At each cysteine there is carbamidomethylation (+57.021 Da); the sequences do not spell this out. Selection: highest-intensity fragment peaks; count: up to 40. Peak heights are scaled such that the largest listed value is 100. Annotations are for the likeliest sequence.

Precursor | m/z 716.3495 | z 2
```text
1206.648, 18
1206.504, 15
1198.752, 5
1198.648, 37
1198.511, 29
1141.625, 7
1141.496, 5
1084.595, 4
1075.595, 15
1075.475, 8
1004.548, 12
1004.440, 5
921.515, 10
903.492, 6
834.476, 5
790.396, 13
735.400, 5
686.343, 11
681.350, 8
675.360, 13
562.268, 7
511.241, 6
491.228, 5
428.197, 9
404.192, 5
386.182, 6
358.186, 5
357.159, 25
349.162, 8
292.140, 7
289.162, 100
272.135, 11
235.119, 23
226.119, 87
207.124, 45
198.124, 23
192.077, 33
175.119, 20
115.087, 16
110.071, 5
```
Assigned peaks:
y1 +R	175.119
y2 +N	289.162
y3 +N[+0.9840]	404.192
b2 +PQ	226.119
b3 +M	357.159
b4 +A	428.197
y2-NH3	272.135
y3-H2O	386.182
a2	198.124
Sequence: PQMATLDIASN[+0.9840]NR 0.99
Mods: deamidation on N11; Molecular formula: C58H98N18O22S; Explained intensity: 42%; Protein's organism: Homo sapiens; Stretches of unproven order: P1-Q2, T5-S10

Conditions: Sample from Homo sapiens. Digestion was done with trypsin. Peptides were fragmented with HCD.